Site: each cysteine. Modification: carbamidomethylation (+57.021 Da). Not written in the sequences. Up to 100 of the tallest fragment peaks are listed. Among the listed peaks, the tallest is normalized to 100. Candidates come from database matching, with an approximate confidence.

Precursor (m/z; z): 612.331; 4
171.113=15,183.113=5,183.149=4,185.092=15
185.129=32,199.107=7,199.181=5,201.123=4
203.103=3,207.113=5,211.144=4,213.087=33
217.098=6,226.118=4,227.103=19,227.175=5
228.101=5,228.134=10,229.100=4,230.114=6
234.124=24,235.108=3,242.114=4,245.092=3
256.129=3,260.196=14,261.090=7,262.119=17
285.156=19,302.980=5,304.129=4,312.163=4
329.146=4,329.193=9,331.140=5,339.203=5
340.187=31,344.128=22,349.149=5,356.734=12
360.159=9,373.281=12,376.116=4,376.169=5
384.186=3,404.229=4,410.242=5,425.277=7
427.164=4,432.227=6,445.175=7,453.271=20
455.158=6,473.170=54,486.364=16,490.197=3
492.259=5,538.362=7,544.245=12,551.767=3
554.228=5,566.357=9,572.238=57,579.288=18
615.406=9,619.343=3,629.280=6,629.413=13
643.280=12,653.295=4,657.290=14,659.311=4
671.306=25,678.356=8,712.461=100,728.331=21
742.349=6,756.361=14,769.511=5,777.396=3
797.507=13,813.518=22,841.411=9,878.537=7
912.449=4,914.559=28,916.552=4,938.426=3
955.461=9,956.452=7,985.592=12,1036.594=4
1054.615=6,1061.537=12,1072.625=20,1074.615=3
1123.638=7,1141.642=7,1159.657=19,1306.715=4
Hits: {"ALPDMEVVGLNFSSATTPELLLK with an M+1 precursor": "high"}
Mods: none
Explained intensity: 52%
Bonds covered: 14 of 22
Neutral mass: 2445.295 Da (M+1 peak)
Order taken from the database: A1-L2, P3-E6, V8-G9, L10-N11, L22-K23
Ions assigned: 260.196 y2 | 373.281 y3 | 486.364 y4 | 615.406 y5 | 712.461 y6 | 356.734 y6 2+ | 914.559 y8 | 985.592 y9 | 1072.625 y10 | 1159.657 y11 | 1306.715 y12 | 185.129 b2 | 657.290 b6 | 756.361 b7 | 912.449 b9 | 1054.615 y10-H2O | 1141.642 y11-H2O | 285.156 internal GLN | 331.140 internal NFS-H2O | 340.187 internal PEL | 344.128 internal PDM | 349.149 internal NFS | 360.159 internal MEV | 376.116 internal DME | 432.227 internal GLNF | 453.271 internal PELL | 473.170 internal PDME | 566.357 internal PELLL | 572.238 internal PDMEV | 671.306 internal PDMEVV

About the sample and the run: The sample under study is from Homo sapiens. Sample details: material: cell line; strain: OVCAR5. Proteins were proteolysed with trypsin. Ions fragmented via HCD.